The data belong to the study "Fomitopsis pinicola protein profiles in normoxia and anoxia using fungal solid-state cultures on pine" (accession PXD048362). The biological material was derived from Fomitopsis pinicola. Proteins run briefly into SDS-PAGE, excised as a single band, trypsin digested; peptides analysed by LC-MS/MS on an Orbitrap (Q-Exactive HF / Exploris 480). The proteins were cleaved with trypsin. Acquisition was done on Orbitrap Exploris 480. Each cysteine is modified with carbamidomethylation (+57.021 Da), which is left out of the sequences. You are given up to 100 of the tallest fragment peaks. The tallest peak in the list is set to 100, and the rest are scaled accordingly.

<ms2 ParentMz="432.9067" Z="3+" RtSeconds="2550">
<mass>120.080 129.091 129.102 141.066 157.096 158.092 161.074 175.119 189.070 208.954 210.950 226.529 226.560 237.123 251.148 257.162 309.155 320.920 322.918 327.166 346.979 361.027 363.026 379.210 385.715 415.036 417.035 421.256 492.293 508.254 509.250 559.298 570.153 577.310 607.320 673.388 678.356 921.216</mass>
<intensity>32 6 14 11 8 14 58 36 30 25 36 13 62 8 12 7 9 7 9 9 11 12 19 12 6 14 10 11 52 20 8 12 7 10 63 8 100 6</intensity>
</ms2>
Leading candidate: IHPQTIVEGFR (confidence 0.99)
Mods: none
Elemental formula: C59H93N17O16
Calculated monoisotopic mass: 1295.6986 Da
Matched intensity: 29%
Backbone bonds with an ion: 6 of 10
Measured neutral mass: 1295.698 Da
Order taken from the database: I1-H2, P3-T5, G9-F10
Fragment assignments: 607.320 is y5 | 175.119 is y1 | 120.080 is imm. F | 508.254 is y4 | 158.092 is y1-NH3 | 379.210 is y3 | 251.148 is b2 | 559.298 is b5-H2O | 577.310 is b5 | 327.166 is internal PQT | 309.155 is internal PQT-H2O